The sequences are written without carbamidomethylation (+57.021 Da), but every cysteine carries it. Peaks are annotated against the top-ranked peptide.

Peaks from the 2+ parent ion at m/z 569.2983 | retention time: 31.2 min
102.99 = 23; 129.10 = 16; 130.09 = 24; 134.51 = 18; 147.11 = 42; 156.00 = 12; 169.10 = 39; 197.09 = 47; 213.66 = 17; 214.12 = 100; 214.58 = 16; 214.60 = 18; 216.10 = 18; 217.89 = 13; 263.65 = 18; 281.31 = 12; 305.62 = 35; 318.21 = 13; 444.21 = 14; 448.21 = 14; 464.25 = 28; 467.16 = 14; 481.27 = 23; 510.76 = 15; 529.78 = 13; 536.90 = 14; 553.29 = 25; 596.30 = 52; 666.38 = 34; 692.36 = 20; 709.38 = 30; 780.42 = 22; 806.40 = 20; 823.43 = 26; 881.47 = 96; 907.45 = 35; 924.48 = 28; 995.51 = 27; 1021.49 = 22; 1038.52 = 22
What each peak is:
| m/z | ion |
|---|---|
| 147.11 | y1 +K |
| 318.21 | y2 +K[Carbamyl] |
| 481.27 | y3 +Y |
| 596.30 | y4 +D |
| 709.38 | y5 +L |
| 823.43 | y6 +N |
| 924.48 | y7 +T |
| 1038.52 | y8 +N |
| 214.12 | b2 +VN |
| 129.10 | y1-H2O |
| 130.09 | y1-NH3 |
| 464.25 | y3-NH3 |
| 692.36 | y5-NH3 |
| 806.40 | y6-NH3 |
| 907.45 | y7-NH3 |
| 1021.49 | y8-NH3 |
| 510.76 | y8-H2O++ |
| 197.09 | b2-NH3 |
| 216.10 | internal NT |
| 444.21 | internal TNLD |
Best match: VNTNLDYK[Carbamyl]K, probability 90%
Modified residues: carbamylation on K8
Theoretical neutral mass: 1136.5826 Da
Precursor mass error: -0.5 ppm
Bonds covered: 8 of 8
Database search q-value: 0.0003
Residues the ladder does not order: none

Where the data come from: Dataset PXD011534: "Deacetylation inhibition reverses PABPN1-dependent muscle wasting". organism=Mus musculus. Sample details: genotype: PABPN1 knockdown (shRNA); extract: acetyl-lysine peptide enrichment. Proteolytic enzyme: trypsin. Data acquired on Q Exactive.